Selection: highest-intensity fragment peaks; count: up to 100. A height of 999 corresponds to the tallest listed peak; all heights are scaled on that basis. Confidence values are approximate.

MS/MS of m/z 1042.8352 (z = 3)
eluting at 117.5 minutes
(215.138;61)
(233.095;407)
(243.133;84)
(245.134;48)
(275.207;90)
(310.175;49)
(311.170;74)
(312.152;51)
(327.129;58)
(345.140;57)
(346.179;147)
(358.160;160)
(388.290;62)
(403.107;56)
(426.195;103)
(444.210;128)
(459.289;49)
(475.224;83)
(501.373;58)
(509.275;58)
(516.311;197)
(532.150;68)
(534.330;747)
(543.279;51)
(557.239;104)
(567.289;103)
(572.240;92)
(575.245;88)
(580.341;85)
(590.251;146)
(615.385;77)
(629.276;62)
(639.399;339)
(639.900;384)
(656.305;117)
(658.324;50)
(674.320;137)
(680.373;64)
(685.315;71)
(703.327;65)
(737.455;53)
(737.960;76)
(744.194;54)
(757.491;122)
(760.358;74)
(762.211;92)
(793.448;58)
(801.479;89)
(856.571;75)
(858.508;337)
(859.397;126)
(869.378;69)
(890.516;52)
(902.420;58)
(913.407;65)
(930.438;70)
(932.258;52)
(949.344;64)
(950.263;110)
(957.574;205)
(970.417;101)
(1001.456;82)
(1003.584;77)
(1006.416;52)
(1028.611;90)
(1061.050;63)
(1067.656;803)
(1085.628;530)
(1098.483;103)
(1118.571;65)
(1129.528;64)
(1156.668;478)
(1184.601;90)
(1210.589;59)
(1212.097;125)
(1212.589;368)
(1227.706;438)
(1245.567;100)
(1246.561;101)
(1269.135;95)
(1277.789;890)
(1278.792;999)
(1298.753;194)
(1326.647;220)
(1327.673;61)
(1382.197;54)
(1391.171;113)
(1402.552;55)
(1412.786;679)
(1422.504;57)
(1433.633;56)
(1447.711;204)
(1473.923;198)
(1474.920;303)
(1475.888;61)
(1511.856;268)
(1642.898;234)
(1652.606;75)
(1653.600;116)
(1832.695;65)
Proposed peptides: no reliable match
Neutral mass: 3125.484 Da

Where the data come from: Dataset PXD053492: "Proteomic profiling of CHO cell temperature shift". Material from Cricetulus griseus was analysed. Sample conditions: strain: CHO-K1 (monoclonal antibody producing); material: cells; medium: SFM-II; treatment: temperature shift to 31 °C. Enzyme used for proteolysis: trypsin. Data were collected with HCD fragmentation on Orbitrap Eclipse.